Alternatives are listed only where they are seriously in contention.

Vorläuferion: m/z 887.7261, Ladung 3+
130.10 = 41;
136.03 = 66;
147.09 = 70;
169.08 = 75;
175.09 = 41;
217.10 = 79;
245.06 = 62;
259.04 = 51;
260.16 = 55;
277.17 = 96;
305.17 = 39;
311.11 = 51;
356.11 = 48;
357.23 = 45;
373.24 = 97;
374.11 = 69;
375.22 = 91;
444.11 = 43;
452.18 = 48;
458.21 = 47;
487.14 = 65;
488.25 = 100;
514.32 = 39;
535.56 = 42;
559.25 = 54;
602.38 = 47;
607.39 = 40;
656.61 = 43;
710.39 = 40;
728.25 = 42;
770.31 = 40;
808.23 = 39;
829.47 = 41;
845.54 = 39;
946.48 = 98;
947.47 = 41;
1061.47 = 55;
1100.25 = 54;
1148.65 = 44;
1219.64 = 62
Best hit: no peptide assigned
Precursor neutral mass: 2660.156 Da

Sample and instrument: Sample source (organism): Mus musculus. The peptides were measured on Orbitrap Fusion Lumos. MS2 resolution: low (0.5 m/z tolerance).